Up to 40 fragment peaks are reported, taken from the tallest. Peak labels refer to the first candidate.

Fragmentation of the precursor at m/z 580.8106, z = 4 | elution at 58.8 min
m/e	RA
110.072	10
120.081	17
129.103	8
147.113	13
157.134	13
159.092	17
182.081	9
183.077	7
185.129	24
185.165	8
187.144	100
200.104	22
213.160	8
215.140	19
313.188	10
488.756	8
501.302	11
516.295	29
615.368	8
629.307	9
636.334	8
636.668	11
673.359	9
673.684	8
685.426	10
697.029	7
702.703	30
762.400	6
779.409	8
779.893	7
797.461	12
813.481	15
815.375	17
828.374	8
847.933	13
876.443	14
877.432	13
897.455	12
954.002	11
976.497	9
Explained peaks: 147.113 y1 +K, 779.409 y13 2+, 847.933 y14 2+ +H, 897.455 y15 2+ +V, 954.002 y16 2+ +L, 636.334 y16 3+, 702.703 y18 3+ +AQ, 215.140 b2 +TI, 129.103 y1-H2O, 187.144 a2, 157.134 int(IA-CO), 185.129 int(IA), 185.165 int(LV-CO), 200.104 int(AQ), 213.160 int(LV), 313.188 int(IAQ), 110.072 imm H, 120.081 imm F, 636.668 y16 3+ iso1
Candidates, best first:
1. TIAQLVHAFHTTEAQHQFLK [strong, 90%]
PTMs: none | Calculated monoisotopic mass: 2319.2124 Da | Intensity explained: 59% | Neutral mass: 2319.213 Da

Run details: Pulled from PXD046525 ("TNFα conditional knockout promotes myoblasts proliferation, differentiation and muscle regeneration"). The specimen is from Mus musculus. Experimental condition: material: primary myoblasts; genotype: floxed control (Tnf flox); time: 2 days differentiation; extract: cytoplasmic protein fraction. The digest was prepared with trypsin. Instrument: Orbitrap Exploris 480, HCD.